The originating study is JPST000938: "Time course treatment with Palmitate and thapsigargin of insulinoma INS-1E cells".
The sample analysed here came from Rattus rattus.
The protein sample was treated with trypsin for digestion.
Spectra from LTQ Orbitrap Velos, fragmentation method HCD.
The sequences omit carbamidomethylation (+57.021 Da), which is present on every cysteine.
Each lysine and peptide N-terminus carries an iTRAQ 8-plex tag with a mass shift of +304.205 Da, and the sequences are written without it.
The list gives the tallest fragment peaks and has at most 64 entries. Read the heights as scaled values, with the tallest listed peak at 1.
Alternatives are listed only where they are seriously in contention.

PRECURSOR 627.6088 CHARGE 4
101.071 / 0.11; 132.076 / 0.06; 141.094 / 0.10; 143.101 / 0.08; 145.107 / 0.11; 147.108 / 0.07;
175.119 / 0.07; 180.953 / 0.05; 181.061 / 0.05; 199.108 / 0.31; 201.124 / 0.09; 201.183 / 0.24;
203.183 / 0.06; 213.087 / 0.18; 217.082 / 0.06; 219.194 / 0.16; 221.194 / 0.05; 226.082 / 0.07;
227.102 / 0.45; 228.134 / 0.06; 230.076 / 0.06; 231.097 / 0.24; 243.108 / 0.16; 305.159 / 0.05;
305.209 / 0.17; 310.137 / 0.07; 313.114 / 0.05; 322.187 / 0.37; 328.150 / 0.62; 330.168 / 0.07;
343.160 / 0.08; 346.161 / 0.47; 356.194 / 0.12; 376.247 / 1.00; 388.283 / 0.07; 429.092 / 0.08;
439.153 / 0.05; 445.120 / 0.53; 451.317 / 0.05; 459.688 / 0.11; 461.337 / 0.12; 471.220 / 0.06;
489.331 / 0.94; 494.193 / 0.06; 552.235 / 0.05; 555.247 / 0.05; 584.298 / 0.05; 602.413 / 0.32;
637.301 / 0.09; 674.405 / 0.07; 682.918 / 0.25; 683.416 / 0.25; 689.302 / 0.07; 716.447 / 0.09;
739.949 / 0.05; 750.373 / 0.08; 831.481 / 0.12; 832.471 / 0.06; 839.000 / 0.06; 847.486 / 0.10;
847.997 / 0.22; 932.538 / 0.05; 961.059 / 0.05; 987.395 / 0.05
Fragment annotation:
346.161  y3
376.247  b1
489.331  b2
602.413  b3
716.447  b4
831.481  b5
932.538  b6
682.918  b7++
847.486  b10++
961.059  b12++
231.097  y2-H2O
328.150  y3-H2O
674.405  b7-NH3++
461.337  a2
199.108  int. PE-CO
217.082  int. DT
227.102  int. PE
228.134  int. LN
230.076  int. ND
243.108  int. NQ
330.168  int. LTD
343.160  int. LND
356.194  int. INQ
471.220  int. DINQ
101.071  immonium Q
305.209  tag ion
683.416  b7++ iso1
832.471  b5 iso1
Best hit: AILNDTKLTDINQLPET
ID confidence: secure
Mods: only the fixed ones; Molecular formula: C96[13C]14H187N27[15N]2O36; Matched intensity: 64%; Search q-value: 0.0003; Source protein: Rab GTPase-binding effector protein 1 (Rabep1, O35550); Observed mass: 2506.406 Da